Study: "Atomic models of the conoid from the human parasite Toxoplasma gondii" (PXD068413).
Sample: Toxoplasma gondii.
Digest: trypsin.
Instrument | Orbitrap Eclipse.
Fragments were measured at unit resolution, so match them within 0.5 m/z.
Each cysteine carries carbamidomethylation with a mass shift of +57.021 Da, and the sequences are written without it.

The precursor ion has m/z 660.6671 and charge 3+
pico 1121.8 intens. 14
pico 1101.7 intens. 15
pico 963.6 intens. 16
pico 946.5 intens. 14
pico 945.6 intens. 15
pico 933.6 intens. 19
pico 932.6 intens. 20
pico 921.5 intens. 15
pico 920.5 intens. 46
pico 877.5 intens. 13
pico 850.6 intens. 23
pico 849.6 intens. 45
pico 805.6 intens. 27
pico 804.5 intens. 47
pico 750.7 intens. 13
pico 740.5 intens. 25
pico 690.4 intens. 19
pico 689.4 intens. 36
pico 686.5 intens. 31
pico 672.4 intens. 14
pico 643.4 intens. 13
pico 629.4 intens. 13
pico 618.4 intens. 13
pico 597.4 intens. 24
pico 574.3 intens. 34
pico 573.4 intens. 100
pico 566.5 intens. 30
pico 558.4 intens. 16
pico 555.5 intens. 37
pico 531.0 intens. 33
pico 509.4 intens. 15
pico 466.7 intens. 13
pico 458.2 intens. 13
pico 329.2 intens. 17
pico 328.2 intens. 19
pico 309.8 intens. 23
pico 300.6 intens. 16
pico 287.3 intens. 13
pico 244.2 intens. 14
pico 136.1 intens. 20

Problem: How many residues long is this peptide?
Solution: Residue count: 17.

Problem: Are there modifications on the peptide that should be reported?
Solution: Affirmative: oxidation on M3.

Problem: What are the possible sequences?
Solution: RLM(ox)NSADQQAYLPETVK
Conf.: 99%
Alternative assignments: -

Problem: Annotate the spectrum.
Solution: 136.1 [immonium Y], 287.3 [y(5)++], 309.8 [b(5)++], 466.7 [b(8)++], 531.0 [b(9)++], 566.5 [b(10)++], 573.4 [y(5)], 574.3 [y(5) M+1], 618.4 [b(5)], 672.4 [b(6)-NH3], 686.5 [y(6)], 689.4 [b(6)], 690.4 [b(6) M+1], 804.5 [b(7)], 805.6 [b(7) M+1], 849.6 [y(7)], 850.6 [y(7) M+1], 920.5 [y(8)], 921.5 [y(8) M+1], 932.6 [b(8)]

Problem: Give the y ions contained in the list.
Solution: y5, y6, y7 and y8.

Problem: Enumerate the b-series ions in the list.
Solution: b5, b6, b7, b8, b9 and b10.

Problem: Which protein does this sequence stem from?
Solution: Uncharacterized protein (TGME49_266630, A0A125YLZ6), residues 492 to 508.